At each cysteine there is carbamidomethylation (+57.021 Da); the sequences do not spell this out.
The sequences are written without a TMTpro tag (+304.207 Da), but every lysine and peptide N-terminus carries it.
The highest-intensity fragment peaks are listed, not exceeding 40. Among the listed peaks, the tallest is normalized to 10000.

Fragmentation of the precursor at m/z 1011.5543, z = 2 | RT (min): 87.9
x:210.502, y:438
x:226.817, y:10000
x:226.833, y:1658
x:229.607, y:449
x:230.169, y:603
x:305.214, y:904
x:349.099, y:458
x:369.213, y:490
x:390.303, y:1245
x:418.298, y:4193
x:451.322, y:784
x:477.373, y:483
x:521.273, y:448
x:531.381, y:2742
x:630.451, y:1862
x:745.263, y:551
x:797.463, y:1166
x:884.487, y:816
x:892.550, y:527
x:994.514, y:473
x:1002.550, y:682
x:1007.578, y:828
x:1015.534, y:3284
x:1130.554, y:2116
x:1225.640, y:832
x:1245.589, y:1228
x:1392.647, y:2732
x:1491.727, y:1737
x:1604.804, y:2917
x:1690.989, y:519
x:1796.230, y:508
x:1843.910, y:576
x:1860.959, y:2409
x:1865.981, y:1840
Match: ILVFDDMSPIVNAQR
P(correct): 99%
Alternative assignments: n/a
Modified residues: only the fixed ones; Formula: C84[13C]7H149N21[15N]2O26S; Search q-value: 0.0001; Taxon: Bdellovibrio bacteriovorus; Precursor neutral mass: 2021.094 Da
Peak labels:
305.214	intact tag
390.303	a1
418.298	b1
531.381	b2
630.451	b3
797.463	y7
884.487	y8
892.550	b5
1002.550	precursor-H2O^2+
1007.578	b6
1015.534	y9
1130.554	y10
1225.640	b8
1245.589	y11
1392.647	y12
1491.727	y13
1604.804	y14

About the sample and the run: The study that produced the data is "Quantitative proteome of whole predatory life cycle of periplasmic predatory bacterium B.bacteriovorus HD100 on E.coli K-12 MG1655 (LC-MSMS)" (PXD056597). The sample is from Bdellovibrio bacteriovorus HD100. The sample: strain: HD100 and K-12 MG1655; material: cell pellet; genotype: wild type; medium: Ca/HEPES buffer. The sample was digested using trypsin. Analysis was carried out on Orbitrap Fusion Lumos.